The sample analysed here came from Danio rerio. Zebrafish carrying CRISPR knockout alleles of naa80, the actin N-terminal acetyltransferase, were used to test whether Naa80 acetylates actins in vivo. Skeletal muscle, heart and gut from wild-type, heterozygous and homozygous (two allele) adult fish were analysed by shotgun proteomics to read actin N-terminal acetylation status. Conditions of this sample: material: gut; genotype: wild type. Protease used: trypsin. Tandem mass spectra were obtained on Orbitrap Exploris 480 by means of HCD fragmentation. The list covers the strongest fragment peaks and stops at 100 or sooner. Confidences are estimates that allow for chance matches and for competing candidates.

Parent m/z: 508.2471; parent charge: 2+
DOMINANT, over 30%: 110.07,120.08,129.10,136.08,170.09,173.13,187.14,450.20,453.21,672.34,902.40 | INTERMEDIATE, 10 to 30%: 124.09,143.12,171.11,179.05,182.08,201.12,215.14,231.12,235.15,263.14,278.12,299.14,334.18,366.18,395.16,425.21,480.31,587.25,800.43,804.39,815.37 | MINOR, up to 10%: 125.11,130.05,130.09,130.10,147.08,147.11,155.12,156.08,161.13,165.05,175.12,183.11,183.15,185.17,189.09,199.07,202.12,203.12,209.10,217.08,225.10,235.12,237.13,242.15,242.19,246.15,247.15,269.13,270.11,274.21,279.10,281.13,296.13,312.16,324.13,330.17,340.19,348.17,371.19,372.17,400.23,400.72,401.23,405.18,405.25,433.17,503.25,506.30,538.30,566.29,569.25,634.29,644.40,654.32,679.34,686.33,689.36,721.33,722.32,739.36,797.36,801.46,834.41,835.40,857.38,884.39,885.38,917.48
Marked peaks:
m/z 902.40: y8
m/z 450.20: y4
m/z 136.08: Y immonium
m/z 110.07: H immonium
m/z 453.21: int. SEVH
m/z 173.13: a2
m/z 201.12: b2
m/z 815.37: y7
m/z 366.18: int. EVH
m/z 587.25: y5
m/z 182.08: y1
m/z 269.13: int. PGN
m/z 686.33: y6
m/z 885.38: y8-NH3
m/z 566.29: b5
m/z 538.30: a5
m/z 183.11: b2-H2O
m/z 884.39: y8-H2O
m/z 797.36: y7-H2O
m/z 296.13: y2
m/z 312.16: b3-H2O
m/z 834.41: b8
m/z 348.17: int. EVH-H2O
m/z 279.10: y2-NH3
m/z 433.17: y4-NH3
m/z 330.17: b3
Proposed peptide: LSEVHPGNY, 0.99
Modified residues: none
Molecular formula: C45H66N12O15
Theoretical neutral mass: 1014.4771 Da
Cleavages seen: 7 of 8
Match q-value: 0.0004
Protein: D-serine dehydratase (zgc:162816, A0AB13A9S2)
Location: 233-241
Precursor neutral mass: 1014.480 Da
Termini: one end was not made by the enzyme
Order not shown by the fragments: P6-G7